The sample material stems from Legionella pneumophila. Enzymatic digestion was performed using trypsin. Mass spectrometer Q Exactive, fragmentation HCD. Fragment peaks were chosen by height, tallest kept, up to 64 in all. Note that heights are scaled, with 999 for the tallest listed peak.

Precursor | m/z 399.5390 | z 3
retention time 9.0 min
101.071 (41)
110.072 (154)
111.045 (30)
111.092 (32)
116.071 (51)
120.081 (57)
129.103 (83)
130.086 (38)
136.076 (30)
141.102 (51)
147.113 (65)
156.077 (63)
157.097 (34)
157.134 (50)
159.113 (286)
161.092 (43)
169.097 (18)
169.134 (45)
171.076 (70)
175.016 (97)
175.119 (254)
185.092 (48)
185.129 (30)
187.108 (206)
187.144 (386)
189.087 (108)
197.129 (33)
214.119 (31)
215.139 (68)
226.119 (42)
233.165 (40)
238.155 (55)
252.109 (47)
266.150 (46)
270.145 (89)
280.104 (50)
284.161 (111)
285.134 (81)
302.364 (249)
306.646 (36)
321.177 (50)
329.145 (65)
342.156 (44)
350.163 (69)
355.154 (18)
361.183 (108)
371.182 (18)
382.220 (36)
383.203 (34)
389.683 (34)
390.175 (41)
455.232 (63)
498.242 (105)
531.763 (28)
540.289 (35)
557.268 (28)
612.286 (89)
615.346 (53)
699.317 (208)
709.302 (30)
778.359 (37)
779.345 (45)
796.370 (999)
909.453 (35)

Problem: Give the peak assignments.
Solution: 110.072 = imm H, 157.097 = int(PS-CO), 159.113 = a2, 161.092 = int(ST-CO), 169.097 = b2-H2O, 171.076 = int(ST-H2O), 175.119 = y1, 185.092 = int(PS), 187.108 = b2, 187.144 = int(TL-CO), 189.087 = int(ST), 197.129 = int(TL-H2O), 215.139 = int(TL), 252.109 = int(NH), 270.145 = b3-H2O, 306.646 = y5 2+, 350.163 = y6 2+, 361.183 = y3, 389.683 = y7-H2O 2+, 390.175 = y7-NH3 2+, 455.232 = y8 2+, 498.242 = y4, 612.286 = y5, 699.317 = y6, 778.359 = y7-H2O, 779.345 = y7-NH3, 796.370 = y7, 909.453 = y8

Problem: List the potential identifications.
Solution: VSTLPSNHGER [very high]